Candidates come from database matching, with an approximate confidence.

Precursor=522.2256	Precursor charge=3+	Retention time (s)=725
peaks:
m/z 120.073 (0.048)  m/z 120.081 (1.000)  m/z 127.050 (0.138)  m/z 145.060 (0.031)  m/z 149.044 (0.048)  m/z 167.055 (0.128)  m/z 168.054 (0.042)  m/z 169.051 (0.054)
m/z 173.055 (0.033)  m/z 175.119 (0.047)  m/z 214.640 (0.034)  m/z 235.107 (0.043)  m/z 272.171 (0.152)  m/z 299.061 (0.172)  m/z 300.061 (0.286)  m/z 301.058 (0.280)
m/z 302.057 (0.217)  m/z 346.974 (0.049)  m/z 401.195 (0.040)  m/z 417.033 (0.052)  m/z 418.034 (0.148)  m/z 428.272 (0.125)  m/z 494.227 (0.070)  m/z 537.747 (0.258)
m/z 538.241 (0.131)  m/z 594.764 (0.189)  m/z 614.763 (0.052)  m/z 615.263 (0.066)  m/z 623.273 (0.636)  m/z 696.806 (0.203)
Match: GDFGNSGEEEDRPR (secure, 99%)
Modifications: none | Formula: C62H93N21O27 | Bonds covered: 9 of 13 | Neutral mass: 1563.655 Da
Peak labels: 120.081 [imm F] | 623.273 [y11^2] | 537.747 [y9^2] | 696.806 [y12^2] | 594.764 [y10^2] | 272.171 [y2] | 428.272 [y3] | 494.227 [y8^2] | 615.263 [y11-17^2 M+1] | 614.763 [y11-17^2] | 175.119 [y1] | 401.195 [y6^2] | 214.640 [y3^2] | 173.055 [b2] | 145.060 [a2]

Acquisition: Species sampled: Xenopus laevis. The digest was prepared with trypsin. Instrument: Q Exactive Plus.